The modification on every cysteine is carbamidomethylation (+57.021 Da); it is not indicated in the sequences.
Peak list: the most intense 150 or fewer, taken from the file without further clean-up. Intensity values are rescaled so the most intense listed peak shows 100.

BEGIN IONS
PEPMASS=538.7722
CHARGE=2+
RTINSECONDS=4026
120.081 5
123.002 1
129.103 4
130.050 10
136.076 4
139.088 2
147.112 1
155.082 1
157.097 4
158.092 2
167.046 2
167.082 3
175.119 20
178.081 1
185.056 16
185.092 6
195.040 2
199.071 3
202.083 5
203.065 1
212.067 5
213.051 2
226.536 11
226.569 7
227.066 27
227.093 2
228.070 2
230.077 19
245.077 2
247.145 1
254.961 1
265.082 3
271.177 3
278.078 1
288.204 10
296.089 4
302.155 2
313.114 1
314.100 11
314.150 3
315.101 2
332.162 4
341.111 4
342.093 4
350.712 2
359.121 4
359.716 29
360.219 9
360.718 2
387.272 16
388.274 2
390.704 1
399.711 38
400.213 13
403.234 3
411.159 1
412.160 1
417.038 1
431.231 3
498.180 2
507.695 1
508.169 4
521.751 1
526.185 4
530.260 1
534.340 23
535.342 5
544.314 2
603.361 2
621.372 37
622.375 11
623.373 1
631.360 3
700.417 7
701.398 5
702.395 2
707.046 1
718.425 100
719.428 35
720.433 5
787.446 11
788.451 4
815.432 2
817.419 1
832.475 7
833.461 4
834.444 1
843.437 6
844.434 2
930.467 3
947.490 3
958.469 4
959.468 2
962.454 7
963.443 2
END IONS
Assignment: [Acetyl]-SDNPSFVLR (confidence 0.99)
Modified residues: acetylation on the N-terminus; Theoretical neutral mass: 1075.5298 Da; Error: +0.0 ppm; Explained intensity: 68%; Protein match: Enoyl reductase (ER) domain-containing protein (FOMPIDRAFT_1022297, S8FR83); Residues: 2-10; Order taken from the database: none
Identified fragments: 718.425: y(6); 621.372: y(5); 719.428: y(6) isotope; 359.716: y(6)^2+; 227.066: b(2)-H2O; 534.340: y(4); 175.119: y(1); 230.077: internal DN; 387.272: y(3); 622.375: y(5) isotope; 288.204: y(2); 130.050: b(1); 360.219: y(6)^2+ isotope; 832.475: y(7); 700.417: y(6)-H2O; 185.092: internal PS; 701.398: y(6)-NH3; 535.342: y(4) isotope; 202.083: internal DN-CO; 120.081: F immonium; 720.433: y(6) 2nd isotope; 359.121: b(3); 157.097: internal PS-CO; 341.111: b(3)-H2O; 332.162: internal PSF; 342.093: b(3)-NH3; 271.177: y(2)-NH3; 930.467: y(8)-NH3; 314.150: internal PSF-H2O; 947.490: y(8); 167.082: internal PS-H2O; 431.231: internal PSFV; 603.361: y(5)-H2O; 350.712: y(6)-H2O^2+; 388.274: y(3) isotope; 228.070: b(2)-H2O isotope; 158.092: y(1)-NH3; 360.718: y(6)^2+ 2nd isotope; 245.077: b(2); 544.314: internal PSFVL; 623.373: y(5) 2nd isotope; 247.145: internal FV; 530.260: precursor-NH3^2+

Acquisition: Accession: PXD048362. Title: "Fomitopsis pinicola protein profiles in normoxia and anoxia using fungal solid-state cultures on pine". Sampled organism(s): Fomitopsis pinicola. Protease used: trypsin. The peptides were measured on Orbitrap Exploris 480.